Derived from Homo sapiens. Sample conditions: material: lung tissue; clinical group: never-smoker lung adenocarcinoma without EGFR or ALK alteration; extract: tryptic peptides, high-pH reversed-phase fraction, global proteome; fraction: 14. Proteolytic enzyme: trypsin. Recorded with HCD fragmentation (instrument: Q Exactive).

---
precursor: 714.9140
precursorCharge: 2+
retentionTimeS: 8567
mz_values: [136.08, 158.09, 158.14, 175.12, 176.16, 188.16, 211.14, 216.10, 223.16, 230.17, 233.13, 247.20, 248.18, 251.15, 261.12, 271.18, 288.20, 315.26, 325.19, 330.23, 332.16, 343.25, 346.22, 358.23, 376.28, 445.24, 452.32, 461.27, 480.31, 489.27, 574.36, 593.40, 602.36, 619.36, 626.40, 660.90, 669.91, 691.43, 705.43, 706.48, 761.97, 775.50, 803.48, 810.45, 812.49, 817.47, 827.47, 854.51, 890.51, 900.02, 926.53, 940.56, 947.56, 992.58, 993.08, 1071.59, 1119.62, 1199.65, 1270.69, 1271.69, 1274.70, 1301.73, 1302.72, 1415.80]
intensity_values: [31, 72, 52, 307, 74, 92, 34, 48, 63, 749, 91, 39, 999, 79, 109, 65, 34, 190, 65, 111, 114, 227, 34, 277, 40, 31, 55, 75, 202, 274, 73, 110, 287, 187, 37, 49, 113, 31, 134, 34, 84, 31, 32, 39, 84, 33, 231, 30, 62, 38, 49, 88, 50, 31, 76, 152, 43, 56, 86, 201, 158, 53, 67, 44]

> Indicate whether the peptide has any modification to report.
Yes. Modification list: a TMT 6/10/11-plex tag on the N-terminus.

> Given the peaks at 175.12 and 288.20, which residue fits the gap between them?
Gap of 113.08 observed, consistent with residue mass 113.08 for leucine or isoleucine (L/I).

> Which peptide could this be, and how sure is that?
#1 [TMT6plex]-QMLPLNTNIR (confident)

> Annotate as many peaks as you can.
y1-NH3 = 158.09, y1 = 175.12, intact tag = 230.17, y2-NH3 = 271.18, y2 = 288.20, int PLN = 325.19, a1 = 330.23, b1 = 358.23, a2 = 461.27, b2 = 489.27, a3 = 574.36, b3 = 602.36, y7-NH3 = 810.45, b5 = 812.49, y7 = 827.47, b6 = 926.53, y8 = 940.56, y9 = 1071.59